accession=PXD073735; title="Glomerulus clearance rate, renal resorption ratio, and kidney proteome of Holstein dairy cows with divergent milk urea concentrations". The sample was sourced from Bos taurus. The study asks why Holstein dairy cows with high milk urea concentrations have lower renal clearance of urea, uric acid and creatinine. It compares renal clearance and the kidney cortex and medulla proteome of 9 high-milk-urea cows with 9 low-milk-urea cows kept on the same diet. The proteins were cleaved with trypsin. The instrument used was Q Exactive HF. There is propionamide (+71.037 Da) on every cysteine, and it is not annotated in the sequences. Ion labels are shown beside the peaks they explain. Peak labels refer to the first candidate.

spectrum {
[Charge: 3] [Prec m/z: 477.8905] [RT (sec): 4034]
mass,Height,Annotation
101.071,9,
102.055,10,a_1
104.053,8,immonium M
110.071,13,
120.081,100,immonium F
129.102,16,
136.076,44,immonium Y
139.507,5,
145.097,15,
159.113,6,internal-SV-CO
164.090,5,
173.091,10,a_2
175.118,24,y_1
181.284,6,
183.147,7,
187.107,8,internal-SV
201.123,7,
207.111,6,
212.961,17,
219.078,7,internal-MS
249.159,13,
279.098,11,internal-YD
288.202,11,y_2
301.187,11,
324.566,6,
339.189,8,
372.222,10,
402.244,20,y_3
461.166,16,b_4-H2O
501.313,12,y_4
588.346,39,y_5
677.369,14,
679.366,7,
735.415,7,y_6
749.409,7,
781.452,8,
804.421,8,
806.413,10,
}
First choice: EAYDMSFSVNLR
How sure: firm, 99%
Close rivals: none in contention
Modified residues: none; Formula: C62H94N16O21S; Calculated mass: 1430.6500 Da; Intensity explained: 62%; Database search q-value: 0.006; Protein: L-xylulose reductase (DCXR, Q1JP75); Protein positions: 98-109; Organism: Bos taurus